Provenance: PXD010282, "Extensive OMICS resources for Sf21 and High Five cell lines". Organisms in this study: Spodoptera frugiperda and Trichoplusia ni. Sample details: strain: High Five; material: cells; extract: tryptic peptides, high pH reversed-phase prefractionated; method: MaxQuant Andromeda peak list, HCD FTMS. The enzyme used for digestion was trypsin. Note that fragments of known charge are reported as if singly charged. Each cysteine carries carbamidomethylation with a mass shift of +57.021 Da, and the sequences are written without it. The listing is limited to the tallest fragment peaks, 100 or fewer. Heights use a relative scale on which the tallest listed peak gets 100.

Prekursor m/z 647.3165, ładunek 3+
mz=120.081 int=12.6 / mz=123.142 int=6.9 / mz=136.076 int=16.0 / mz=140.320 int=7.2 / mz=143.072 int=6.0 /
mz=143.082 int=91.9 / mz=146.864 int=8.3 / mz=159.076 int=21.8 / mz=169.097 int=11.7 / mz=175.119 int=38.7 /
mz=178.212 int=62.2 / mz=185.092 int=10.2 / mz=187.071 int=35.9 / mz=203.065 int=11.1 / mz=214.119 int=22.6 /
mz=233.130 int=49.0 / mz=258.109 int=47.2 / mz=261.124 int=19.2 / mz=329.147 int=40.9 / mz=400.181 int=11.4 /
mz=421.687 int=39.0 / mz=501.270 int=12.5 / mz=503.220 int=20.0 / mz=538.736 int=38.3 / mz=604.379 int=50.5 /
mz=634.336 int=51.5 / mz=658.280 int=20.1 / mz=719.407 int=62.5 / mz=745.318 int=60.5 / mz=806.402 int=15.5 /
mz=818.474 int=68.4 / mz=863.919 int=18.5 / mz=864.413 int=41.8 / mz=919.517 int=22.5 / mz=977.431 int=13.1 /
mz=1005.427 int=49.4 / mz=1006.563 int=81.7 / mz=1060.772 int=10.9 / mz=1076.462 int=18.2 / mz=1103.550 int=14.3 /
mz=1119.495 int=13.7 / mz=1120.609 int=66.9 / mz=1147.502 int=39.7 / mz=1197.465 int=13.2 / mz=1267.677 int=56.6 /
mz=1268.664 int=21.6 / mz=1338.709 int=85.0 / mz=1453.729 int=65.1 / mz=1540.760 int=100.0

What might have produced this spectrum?
AAADASN[Deamidated]AFNSTVDSTLKR (highly likely)

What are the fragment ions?
- F immonium, 120.081
- b2, 143.082
- internal AS, 159.076
- y1, 175.119
- internal AD, 187.071
- internal SN[Deamidated], 203.065
- b3, 214.119
- internal AAD, 258.109
- b4, 329.147
- b5, 400.181
- y5, 604.379
- y11(2+), 634.336
- y6, 719.407
- y15(2+), 806.402
- y7, 818.474
- y16(2+), 863.919
- y8, 919.517
- y9, 1006.563
- y10, 1120.609
- y11, 1267.677
- y12, 1338.709
- y13, 1453.729
- y14, 1540.760

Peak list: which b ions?
b2, b3, b4 and b5.

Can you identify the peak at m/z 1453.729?
m/z 1453.729 corresponds to y13, i.e. the last 13 residues (NAFNSTVDSTLKR), charge 1+.

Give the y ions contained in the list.
y1, y5, y6, y7, y8, y9, y10, y11, y12, y13, y14, y15 and y16.